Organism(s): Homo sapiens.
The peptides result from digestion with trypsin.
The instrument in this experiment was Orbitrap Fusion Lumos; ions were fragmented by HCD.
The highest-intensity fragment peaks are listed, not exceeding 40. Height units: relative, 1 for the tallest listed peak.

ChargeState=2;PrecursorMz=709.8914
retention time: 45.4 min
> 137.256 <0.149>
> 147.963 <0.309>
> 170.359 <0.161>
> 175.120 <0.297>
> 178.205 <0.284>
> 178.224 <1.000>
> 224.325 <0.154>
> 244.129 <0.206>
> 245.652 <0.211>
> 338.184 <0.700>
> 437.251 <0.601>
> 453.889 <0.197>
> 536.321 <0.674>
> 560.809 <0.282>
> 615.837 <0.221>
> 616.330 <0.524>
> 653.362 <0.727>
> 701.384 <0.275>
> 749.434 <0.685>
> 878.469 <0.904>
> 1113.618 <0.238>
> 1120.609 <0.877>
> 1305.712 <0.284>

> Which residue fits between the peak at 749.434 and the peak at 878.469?
Delta = 129.035; match: glutamate (E) (residue mass 129.043).

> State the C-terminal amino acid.
R, that is, arginine.

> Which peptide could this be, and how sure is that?
IGQK[+114.0429]ENVVVYR, probability 0.99

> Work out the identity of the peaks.
175.120 y(1)+ | 338.184 y(2)+ | 437.251 y(3)+ | 536.321 y(4)+ | 560.809 y(8)++ | 615.837 y(9)-H2O++ | 616.330 y(9)-NH3++ | 653.362 y(10)++ | 701.384 prec-NH3++ | 749.434 y(6)+ | 878.469 y(7)+ | 1120.609 y(8)+ | 1305.712 y(10)+

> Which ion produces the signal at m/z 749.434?
The signal at m/z 749.434 is annotated y(6)+: the last 6 residues (NVVVYR), charge 1+.

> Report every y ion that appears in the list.
y1, y2, y3, y4, y6, y7, y8 and y10.

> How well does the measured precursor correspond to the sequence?
Theory gives m/z 709.8912; the error is then +0.3 ppm.